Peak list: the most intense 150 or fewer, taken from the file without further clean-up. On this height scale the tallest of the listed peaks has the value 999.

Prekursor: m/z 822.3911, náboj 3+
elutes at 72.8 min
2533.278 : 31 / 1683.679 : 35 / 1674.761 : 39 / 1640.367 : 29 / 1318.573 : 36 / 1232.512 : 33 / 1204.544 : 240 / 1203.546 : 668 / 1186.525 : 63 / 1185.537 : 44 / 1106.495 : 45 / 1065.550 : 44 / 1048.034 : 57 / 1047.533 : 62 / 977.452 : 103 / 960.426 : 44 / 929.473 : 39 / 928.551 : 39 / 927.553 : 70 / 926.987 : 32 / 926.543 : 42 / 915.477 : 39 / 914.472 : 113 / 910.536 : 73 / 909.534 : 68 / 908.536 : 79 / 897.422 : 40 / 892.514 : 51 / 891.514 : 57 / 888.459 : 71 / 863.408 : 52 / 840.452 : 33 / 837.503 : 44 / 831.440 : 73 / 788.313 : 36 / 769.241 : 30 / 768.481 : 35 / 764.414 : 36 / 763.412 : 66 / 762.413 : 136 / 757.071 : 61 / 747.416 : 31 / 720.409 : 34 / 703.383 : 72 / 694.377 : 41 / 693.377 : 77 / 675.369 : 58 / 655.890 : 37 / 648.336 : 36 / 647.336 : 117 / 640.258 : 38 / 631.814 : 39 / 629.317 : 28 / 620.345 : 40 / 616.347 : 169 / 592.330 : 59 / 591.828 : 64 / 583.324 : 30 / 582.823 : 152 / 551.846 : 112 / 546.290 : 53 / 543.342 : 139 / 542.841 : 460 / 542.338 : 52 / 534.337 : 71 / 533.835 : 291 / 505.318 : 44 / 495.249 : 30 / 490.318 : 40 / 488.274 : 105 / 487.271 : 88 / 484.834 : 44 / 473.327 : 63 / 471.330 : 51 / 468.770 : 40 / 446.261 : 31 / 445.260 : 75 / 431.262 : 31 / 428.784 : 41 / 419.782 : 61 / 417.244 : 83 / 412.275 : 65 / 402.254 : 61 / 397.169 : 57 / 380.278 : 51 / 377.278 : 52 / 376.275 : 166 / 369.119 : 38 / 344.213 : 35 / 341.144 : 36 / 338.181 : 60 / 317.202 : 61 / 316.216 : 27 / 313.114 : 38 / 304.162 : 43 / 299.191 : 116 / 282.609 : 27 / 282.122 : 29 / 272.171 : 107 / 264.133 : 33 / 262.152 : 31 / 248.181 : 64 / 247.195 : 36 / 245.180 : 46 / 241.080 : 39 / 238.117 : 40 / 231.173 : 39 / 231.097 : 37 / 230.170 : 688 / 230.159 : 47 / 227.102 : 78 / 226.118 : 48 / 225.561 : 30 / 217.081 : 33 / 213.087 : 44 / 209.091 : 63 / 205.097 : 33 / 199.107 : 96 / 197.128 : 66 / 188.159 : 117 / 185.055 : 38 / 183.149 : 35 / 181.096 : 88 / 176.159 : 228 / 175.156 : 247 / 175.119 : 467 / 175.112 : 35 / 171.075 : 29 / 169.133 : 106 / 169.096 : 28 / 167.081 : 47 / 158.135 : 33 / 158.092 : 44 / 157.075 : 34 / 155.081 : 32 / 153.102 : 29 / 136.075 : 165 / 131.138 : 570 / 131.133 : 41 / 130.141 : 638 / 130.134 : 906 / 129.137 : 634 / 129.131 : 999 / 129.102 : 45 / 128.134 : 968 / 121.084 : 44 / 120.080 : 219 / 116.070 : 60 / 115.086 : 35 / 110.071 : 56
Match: [+229.1629]-S[+79.9663]LK[+229.1629]S[+79.9663]LDPENSETELER (99%)
PTMs: a TMT 6/10/11-plex tag on the N-terminus, phosphorylation on S1, a TMT 6/10/11-plex tag on K3 and phosphorylation on S4
Chemical formula: C92[13C]8H169N23[15N]2O42P2
Monoisotopic mass: 2464.1541 Da
Mass error: -1.1 ppm
Matched peaks:
mz,ion
129.131,reporter ion
128.134,reporter ion
130.134,reporter ion
230.170,cleaved tag
1203.546,y10+
130.141,reporter ion
129.137,reporter ion
131.138,reporter ion
175.119,y1+
1204.544,y10+ M+1
582.823,b6-H3PO4++
647.336,y5+
977.452,y8+
417.244,y3+
412.275,b2-H3PO4+
1186.525,y10-NH3+
397.169,b1+
546.290,y4+
863.408,y7+
1106.495,y9+
1185.537,y10-H2O+
158.092,y1-NH3+
304.162,y2+
131.133,reporter ion
468.770,b4-H3PO4++
231.173,cleaved tag M+1
631.814,b6++
929.473,y14-H3PO4++
341.144,internal-PEN
1318.573,y11+
648.336,y5+ M+1
583.324,b6-H3PO4++ M+1

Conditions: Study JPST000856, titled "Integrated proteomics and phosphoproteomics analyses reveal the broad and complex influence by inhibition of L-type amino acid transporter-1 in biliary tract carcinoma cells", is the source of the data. The biological material was derived from Homo sapiens. The sample: strain: KKU-213; material: biliary tract cancer cells; extract: IMAC phosphopeptide enrichment. enzyme=trypsin. Acquired on Q Exactive.